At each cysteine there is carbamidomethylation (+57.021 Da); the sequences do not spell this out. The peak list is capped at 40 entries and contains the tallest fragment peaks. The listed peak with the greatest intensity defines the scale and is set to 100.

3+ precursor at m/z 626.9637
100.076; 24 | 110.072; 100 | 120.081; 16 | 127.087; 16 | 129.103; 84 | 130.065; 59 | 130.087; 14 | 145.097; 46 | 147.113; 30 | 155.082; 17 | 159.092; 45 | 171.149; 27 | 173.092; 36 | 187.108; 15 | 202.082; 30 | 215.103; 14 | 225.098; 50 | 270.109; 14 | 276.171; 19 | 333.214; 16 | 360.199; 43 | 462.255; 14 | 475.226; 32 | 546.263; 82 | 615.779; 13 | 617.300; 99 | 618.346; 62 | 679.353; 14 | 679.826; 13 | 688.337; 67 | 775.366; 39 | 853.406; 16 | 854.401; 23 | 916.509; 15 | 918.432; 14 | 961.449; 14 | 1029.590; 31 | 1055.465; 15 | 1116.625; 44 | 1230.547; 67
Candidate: ATSNFKPGDWSAAADNAR (prob. 99%)
Mods: none
Formula: C80H119N25O28
Calculated monoisotopic mass: 1877.8656 Da
Precursor error: +1.9 ppm
From protein: Metalloendopeptidase (LOC116303691, A0A6P8IRY5)
Residues: 454-471
Observed mass: 1877.869 Da
Peak annotations: 617.300 is y6 | 546.263 is y5 | 1230.547 is y12 | 688.337 is y7 | 145.097 is a2 | 159.092 is W immonium | 360.199 is y3 | 775.366 is y8 | 173.092 is b2 | 475.226 is y4 | 202.082 is internal-SN | 276.171 is internal-FK | 155.082 is b2-H2O | 120.081 is F immonium | 961.449 is y9 | 918.432 is b9 | 270.109 is internal-PGD | 679.826 is y13^2 | 615.779 is y12^2

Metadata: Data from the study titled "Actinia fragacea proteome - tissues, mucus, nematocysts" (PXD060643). The sample originates from Actinia fragacea. Proteins were digested with trypsin. Run on Q Exactive HF, fragmented with HCD.